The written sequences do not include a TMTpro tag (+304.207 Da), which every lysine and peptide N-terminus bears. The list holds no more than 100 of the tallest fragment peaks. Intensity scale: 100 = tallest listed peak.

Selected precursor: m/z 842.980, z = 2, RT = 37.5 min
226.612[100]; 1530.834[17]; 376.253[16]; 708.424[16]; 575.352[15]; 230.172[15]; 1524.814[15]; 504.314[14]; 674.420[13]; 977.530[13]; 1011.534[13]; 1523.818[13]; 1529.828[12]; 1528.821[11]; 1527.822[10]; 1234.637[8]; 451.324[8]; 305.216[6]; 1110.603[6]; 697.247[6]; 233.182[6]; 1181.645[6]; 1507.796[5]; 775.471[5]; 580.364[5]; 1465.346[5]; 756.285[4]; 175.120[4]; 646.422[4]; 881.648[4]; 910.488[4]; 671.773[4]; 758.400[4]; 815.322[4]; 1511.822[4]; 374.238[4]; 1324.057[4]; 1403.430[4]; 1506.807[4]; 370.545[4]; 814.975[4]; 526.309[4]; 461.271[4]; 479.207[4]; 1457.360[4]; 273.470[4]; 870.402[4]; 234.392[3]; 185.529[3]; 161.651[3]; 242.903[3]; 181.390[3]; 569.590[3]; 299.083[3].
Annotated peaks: y1 = 451.324, y2 = 580.364, y3 = 708.424, y5 = 910.488, y6 = 1011.534, y7 = 1110.603, y8 = 1181.645, b1 = 376.253, b2 = 504.314, b3 = 575.352, b4 = 674.420, b5 = 775.471, b7 = 977.530, b9 = 1234.637, a4 = 646.422, tag ion = 305.216
Suggested sequence: AQAVTSDQEK
Probability: 99%
Mods: only the fixed ones | Chemical formula: C59[13C]14H123N15[15N]4O25 | Theoretical neutral mass: 1683.9289 Da | Bonds covered: 8 of 9 | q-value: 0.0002 | Source protein: Protein RIC-3 (Ric3, Q8BPM6) | Location: 175-184 | Protein's organism: Mus musculus

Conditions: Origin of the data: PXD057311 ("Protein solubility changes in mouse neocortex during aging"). In terms of species, the sample is from Mus musculus. Recorded for this sample: run type: fraction series; material: neocortex; fraction: basic pH fraction 54. Digestion enzyme: trypsin. The peptide ions were fragmented by HCD; the mass spectrometer was Orbitrap Exploris 480.